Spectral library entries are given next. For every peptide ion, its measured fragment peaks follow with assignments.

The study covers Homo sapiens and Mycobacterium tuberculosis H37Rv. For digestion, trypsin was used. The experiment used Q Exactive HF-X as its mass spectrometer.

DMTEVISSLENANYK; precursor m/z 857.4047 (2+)
101.071 ... 62
102.055 ... 107 "imm(E)"
103.055 ... 42
104.053 ... 109 "imm(M)"
110.072 ... 193
120.081 ... 999
129.066 ... 39
129.102 ... 443 "y1-18"
130.086 ... 162 "y1-17"
136.076 ... 219 "imm(Y)"
143.118 ... 50
147.113 ... 246 "y1"
157.134 ... 44
159.092 ... 51
159.113 ... 40
167.082 ... 41
169.097 ... 36
171.076 ... 52
173.092 ... 37
173.128 ... 363
175.119 ... 62
176.107 ... 73
185.129 ... 40
185.165 ... 56
187.108 ... 39
191.118 ... 102
201.087 ... 40
201.123 ... 275
213.087 ... 48
215.139 ... 35
217.082 ... 46
219.080 ... 66 "a2"
219.113 ... 91
221.128 ... 91
226.155 ... 61
227.103 ... 34
229.118 ... 53
231.098 ... 71
231.113 ... 158
235.108 ... 37
244.166 ... 247
247.075 ... 77 "b2"
249.123 ... 118
258.145 ... 39
259.108 ... 37
284.124 ... 125
290.149 ... 37
330.112 ... 77 "b3-18"
330.165 ... 57 "int(TEV)"
348.122 ... 39 "b3"
373.151 ... 64
424.219 ... 44 "y3"
459.154 ... 85 "b4-18"
477.165 ... 61 "b4"
495.257 ... 35 "y4"
609.296 ... 37 "y5"
624.335 ... 68
723.401 ... 36
738.339 ... 45 "y6"
809.453 ... 62
871.431 ... 40
938.457 ... 39 "y8"
1025.491 ... 114 "y9"
1138.578 ... 79 "y10"
Confidence: 99%

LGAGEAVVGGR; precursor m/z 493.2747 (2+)
102.055 ... 152 "imm(E)"
110.071 ... 152
118.831 ... 62
119.081 ... 151
120.081 ... 91
129.066 ... 139 "int(GA)"
129.102 ... 234
129.350 ... 66
130.050 ... 81
130.086 ... 68
133.061 ... 65
136.075 ... 117
142.172 ... 64
143.118 ... 510 "a2"
156.077 ... 64
171.113 ... 999 "b2"
173.128 ... 135
175.119 ... 273 "y1"
177.800 ... 61
183.112 ... 111
183.229 ... 74
187.071 ... 184 "int(GE)"
187.144 ... 106
187.619 ... 71
197.129 ... 118
201.087 ... 123 "int(EA)"
201.123 ... 95
202.388 ... 59
213.087 ... 78
230.114 ... 334
237.123 ... 155
241.154 ... 128
242.149 ... 230 "b3"
258.108 ... 190 "int(AGE)"
265.005 ... 60
289.162 ... 357 "y3"
315.129 ... 74 "int(GAGE)"
371.204 ... 69 "y4-17"
388.230 ... 496 "y4"
439.238 ... 133
484.269 ... 89 "parent-18^2+"
487.299 ... 436 "y5"
500.236 ... 77
517.081 ... 73
526.415 ... 72
558.335 ... 755 "y6"
611.512 ... 65
643.388 ... 199
646.339 ... 147
687.379 ... 195 "y7"
744.396 ... 623 "y8"
756.471 ... 441
774.831 ... 83
815.436 ... 283 "y9"
816.443 ... 329
872.455 ... 783 "y10"
Confidence: 99%

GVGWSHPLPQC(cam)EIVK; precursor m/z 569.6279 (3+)
101.071 ... 43 "imm(Q)"
102.055 ... 32 "imm(E)"
110.071 ... 232 "imm(H)"
120.081 ... 250
129.102 ... 999 "a2"
130.086 ... 89 "y1-17"
136.076 ... 197
143.081 ... 26
147.113 ... 152 "y1"
157.097 ... 138 "b2"
159.091 ... 50 "imm(W)"
161.092 ... 26
173.128 ... 59
175.119 ... 43
183.149 ... 31
187.107 ... 25
191.117 ... 40
197.103 ... 43 "int(SH-28)"
201.123 ... 30
216.113 ... 27 "int(GW-28)"
217.133 ... 37
225.098 ... 76 "int(SH)"
226.118 ... 28 "int(PQ)"
244.108 ... 26 "int(GW)"
244.165 ... 70
245.128 ... 25
246.181 ... 50 "y2"
248.160 ... 25
249.160 ... 32
283.144 ... 101
339.166 ... 39
355.159 ... 26
357.176 ... 52
422.191 ... 27
437.228 ... 40 "y7^2+"
440.203 ... 60
450.188 ... 43
460.290 ... 46
468.198 ... 60 "int(GWSH)"
476.249 ... 54
487.268 ... 33
515.191 ... 37 "int(PQC(cam)E)"
553.262 ... 45
606.324 ... 25
610.826 ... 32 "y10^2+"
628.274 ... 44 "int(PQC(cam)EI)"
648.338 ... 39 "y5"
666.344 ... 33
677.389 ... 31
678.336 ... 49
707.373 ... 68
725.328 ... 26 "int(PLPQC(cam)E)"
727.343 ... 29 "int(PQC(cam)EIV)"
775.891 ... 95 "y13^2+"
790.475 ... 44
791.476 ... 52
829.408 ... 61
838.412 ... 33
854.440 ... 35
873.448 ... 182 "y7"
951.495 ... 39
1083.585 ... 212 "y9"
1192.517 ... 36
1305.603 ... 25
Confidence: 99%